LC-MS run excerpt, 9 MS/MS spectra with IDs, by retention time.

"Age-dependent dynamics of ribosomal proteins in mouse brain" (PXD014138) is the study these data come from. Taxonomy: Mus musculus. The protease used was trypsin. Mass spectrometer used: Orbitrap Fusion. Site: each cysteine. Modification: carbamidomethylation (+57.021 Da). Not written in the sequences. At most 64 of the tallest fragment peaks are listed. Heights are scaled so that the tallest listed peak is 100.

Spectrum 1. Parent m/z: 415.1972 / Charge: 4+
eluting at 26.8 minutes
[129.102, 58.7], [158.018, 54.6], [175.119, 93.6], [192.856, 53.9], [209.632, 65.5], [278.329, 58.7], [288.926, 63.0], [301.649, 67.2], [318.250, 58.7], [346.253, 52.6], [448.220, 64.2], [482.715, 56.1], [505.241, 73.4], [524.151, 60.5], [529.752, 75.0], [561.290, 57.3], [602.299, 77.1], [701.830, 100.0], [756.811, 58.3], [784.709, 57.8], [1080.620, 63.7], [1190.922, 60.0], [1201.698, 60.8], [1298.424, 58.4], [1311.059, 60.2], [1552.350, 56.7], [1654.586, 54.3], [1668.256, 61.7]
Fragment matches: 175.119 [y(1)]; 301.649 [y(6)++]; 448.220 [y(4)]; 505.241 [y(5)]; 529.752 [y(9)++]; 602.299 [y(6)]; 701.830 [y(13)++]
ID: TGPAGSEYRHPGASDR, probability 90%
Share of listed intensity explained: 31%

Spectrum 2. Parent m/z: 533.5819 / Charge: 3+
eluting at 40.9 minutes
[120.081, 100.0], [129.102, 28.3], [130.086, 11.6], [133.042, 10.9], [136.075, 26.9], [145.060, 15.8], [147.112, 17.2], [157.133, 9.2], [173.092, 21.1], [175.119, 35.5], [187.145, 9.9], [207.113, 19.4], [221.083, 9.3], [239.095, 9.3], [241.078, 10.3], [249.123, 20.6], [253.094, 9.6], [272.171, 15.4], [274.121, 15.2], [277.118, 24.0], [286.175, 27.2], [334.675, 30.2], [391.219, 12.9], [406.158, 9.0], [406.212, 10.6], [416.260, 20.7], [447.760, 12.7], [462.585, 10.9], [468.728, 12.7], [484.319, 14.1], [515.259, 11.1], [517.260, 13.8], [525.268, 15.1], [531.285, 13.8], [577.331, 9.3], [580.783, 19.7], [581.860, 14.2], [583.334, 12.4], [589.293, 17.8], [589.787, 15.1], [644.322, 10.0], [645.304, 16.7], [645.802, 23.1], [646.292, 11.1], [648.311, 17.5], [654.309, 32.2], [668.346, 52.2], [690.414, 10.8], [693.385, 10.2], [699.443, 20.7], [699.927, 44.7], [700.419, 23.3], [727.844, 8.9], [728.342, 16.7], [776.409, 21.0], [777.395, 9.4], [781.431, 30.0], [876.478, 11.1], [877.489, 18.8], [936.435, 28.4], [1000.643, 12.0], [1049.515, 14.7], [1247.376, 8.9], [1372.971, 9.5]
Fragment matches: 120.081 [immonium F]; 129.102 [y(1)-H2O]; 130.086 [y(1)-NH3]; 133.042 [immonium C(cam)]; 145.060 [b(2)]; 147.112 [y(1)]; 274.121 [b(3)-H2O]; 406.158 [internal FEE]; 406.212 [y(3)]; 468.728 [y(7)++]; 525.268 [y(8)++]; 580.783 [y(9)-H2O++]; 589.787 [y(9)++]; 645.304 [y(10)-H2O++]; 645.802 [y(10)-NH3++]; 648.311 [y(5)]; 654.309 [y(10)++]; 727.844 [y(11)++]; 776.409 [y(6)]; 936.435 [y(7)]; 1049.515 [y(8)]
ID: GSFEELCKNQCVK, probability 99%
Share of listed intensity explained: 37%
Probably mixed in: TALIHDGLAR [z=2] - 173.092 [b(2)]; 175.119 [y(1)]; 286.175 [b(3)]; 416.260 [y(4)]; 531.285 [y(5)]; 668.346 [y(6)]; 781.431 [y(7)]

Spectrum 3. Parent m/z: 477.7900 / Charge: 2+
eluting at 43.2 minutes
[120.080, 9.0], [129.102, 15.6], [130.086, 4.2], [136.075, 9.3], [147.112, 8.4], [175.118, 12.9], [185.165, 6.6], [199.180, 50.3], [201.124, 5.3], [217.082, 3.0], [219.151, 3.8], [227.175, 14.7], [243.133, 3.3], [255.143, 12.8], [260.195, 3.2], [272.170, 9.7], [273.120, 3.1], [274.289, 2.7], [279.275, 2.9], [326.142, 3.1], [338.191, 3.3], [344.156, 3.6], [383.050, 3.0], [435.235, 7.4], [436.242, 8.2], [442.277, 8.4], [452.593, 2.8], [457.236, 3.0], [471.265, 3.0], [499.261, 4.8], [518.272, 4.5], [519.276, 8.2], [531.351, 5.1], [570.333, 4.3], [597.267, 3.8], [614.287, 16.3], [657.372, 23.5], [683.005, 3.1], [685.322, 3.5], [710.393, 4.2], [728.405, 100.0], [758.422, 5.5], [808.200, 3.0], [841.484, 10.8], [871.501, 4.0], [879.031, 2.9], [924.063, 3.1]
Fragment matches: 175.118 [y(1)]; 199.180 [a(2)]; 227.175 [b(2)]; 255.143 [y(2)-NH3]; 272.170 [y(2)]; 273.120 [internal SQG]; 344.156 [internal ASQG]; 442.277 [y(4)]; 570.333 [b(6)]; 657.372 [y(6)]; 710.393 [y(7)-H2O]; 728.405 [y(7)]; 841.484 [y(8)]
ID: IIASQGLPR, probability 99%
Share of listed intensity explained: 59%

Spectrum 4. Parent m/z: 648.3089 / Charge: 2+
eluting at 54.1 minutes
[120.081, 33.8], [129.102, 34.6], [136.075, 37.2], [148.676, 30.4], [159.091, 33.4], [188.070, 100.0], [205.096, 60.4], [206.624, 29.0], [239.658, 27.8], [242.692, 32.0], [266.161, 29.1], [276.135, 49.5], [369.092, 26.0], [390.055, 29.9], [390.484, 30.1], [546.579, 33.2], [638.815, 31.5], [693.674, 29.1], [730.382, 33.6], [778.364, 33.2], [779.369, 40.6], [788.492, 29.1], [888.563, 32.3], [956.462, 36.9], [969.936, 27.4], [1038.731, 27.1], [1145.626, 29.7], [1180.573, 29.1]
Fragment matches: 159.091 [immonium W]; 205.096 [y(1)]; 276.135 [y(2)]; 778.364 [b(6)]
ID: KLM[+15.9949]M[+15.9949]NQLEAW, probability 90%
Share of listed intensity explained: 18%

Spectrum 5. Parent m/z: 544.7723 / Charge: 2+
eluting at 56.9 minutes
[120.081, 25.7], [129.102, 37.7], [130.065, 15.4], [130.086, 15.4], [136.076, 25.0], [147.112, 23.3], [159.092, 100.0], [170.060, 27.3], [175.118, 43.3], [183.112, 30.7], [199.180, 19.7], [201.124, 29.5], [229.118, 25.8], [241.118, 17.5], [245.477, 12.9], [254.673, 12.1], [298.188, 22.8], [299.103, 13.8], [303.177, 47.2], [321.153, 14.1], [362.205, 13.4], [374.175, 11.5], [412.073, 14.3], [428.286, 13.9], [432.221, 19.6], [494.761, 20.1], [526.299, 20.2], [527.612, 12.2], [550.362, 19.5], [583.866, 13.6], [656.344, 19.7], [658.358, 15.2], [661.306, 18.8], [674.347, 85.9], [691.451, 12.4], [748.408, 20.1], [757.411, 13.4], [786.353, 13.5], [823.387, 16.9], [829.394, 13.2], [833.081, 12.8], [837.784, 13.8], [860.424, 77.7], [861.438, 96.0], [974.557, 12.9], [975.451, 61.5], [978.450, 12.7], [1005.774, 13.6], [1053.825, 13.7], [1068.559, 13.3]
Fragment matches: 159.092 [immonium W]; 175.118 [y(1)]; 201.124 [a(2)]; 229.118 [b(2)]; 303.177 [y(2)]; 432.221 [y(3)]; 656.344 [y(5)-H2O]; 674.347 [y(5)]; 860.424 [y(6)]; 975.451 [y(7)]
ID: LDWELEQR, probability 99%
Share of listed intensity explained: 40%

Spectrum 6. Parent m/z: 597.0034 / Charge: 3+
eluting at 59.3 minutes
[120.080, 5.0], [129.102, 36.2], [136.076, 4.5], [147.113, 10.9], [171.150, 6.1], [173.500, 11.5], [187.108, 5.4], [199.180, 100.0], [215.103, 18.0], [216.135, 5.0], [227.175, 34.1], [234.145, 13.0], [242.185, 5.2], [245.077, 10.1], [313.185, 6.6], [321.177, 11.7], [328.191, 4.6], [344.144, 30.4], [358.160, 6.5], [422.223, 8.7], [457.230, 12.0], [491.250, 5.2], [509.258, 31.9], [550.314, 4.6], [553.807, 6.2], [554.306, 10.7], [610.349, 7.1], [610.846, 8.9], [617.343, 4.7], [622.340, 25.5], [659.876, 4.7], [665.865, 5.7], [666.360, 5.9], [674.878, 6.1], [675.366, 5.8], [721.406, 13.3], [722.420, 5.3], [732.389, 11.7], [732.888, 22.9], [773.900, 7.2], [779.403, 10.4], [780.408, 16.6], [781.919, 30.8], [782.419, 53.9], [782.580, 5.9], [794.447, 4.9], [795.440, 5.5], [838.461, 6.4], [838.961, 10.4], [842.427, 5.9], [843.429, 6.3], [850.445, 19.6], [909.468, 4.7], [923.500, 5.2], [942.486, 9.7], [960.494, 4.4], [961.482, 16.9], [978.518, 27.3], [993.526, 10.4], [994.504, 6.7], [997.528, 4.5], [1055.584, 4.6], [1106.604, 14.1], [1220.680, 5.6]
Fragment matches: 129.102 [y(1)-H2O]; 147.113 [y(1)]; 187.108 [internal VD-CO]; 199.180 [a(2)]; 215.103 [internal VD]; 216.135 [y(2)-H2O]; 227.175 [b(2)]; 234.145 [y(2)]; 242.185 [internal LK]; 245.077 [internal DE]; 321.177 [y(3)]; 344.144 [internal VDE]; 358.160 [internal DEL]; 422.223 [y(4)]; 457.230 [internal IVDE]; 491.250 [y(5)-H2O]; 509.258 [y(5)]; 553.807 [y(10)++]; 610.349 [y(11)++]; 610.846 [y(11)++ isotope]; 622.340 [y(6)]; 665.865 [y(12)-H2O++]; 666.360 [y(12)-NH3++]; 674.878 [y(12)++]; 721.406 [y(7)]; 732.389 [y(13)++]; 781.919 [y(14)++]; 782.419 [y(14)++ isotope]; 838.461 [y(15)++]; 838.961 [y(15)++ isotope]; 850.445 [y(8)]; 960.494 [y(9)-H2O]; 961.482 [y(9)-NH3]; 978.518 [y(9)]; 1106.604 [y(10)]
ID: IIVDELKQEVISTSSK, probability 99%
Share of listed intensity explained: 75%

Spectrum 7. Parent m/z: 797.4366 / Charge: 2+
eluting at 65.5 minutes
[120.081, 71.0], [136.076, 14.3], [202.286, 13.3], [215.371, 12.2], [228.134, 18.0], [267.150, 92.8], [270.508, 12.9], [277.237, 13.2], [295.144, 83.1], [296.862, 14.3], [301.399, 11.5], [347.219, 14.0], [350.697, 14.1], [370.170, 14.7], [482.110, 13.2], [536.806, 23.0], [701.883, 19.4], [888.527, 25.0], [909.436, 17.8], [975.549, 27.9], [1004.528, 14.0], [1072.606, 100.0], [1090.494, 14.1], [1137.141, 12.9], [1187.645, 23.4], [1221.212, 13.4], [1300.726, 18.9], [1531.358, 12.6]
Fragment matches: 120.081 [immonium F]; 228.134 [internal IN]; 267.150 [a(2)]; 295.144 [b(2)]; 536.806 [y(10)++]; 888.527 [y(8)]; 975.549 [y(9)]; 1004.528 [b(9)]; 1072.606 [y(10)]
ID: FFINPSGQITTLQK, probability 90%
Share of listed intensity explained: 62%

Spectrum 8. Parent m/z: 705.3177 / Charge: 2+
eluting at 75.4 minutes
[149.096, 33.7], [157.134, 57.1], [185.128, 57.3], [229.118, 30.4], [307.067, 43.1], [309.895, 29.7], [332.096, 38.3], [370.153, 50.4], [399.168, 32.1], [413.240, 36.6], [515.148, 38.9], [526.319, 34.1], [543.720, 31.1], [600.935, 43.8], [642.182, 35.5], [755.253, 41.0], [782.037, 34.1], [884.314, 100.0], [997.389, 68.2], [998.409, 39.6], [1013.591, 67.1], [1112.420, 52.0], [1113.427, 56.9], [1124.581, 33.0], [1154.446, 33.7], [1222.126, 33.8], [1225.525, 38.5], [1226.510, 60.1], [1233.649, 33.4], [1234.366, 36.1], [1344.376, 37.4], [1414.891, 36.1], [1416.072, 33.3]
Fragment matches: 229.118 [b(2)]; 413.240 [b(4)]; 526.319 [b(5)]; 884.314 [y(8)]; 997.389 [y(9)]
ID: DLALLDVSDSCAM, probability 90%
Share of listed intensity explained: 19%

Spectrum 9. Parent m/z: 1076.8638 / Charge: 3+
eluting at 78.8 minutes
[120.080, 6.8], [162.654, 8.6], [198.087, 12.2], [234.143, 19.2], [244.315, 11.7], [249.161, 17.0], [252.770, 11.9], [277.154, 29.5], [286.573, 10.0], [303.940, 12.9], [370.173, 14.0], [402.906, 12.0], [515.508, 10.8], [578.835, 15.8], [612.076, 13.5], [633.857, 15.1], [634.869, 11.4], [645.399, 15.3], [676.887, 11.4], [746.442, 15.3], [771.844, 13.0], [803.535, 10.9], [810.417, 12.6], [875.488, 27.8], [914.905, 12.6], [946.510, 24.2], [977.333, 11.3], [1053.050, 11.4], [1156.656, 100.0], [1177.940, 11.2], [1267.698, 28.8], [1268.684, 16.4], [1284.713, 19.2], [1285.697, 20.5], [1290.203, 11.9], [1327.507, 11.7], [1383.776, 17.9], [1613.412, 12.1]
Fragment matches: 120.080 [immonium F]; 234.143 [y(2)]; 249.161 [a(2)]; 277.154 [b(2)]; 578.835 [y(11)++]; 633.857 [y(12)-H2O++]; 645.399 [y(6)]; 746.442 [y(7)]; 875.488 [y(8)]; 946.510 [y(9)]; 1156.656 [y(11)]; 1267.698 [y(12)-NH3]; 1284.713 [y(12)]; 1327.507 [b(12)-H2O]; 1383.776 [y(13)]
ID: YLMGNNSSEDSFLTANTVQPLAETGLQLSK, probability 90%
Share of listed intensity explained: 56%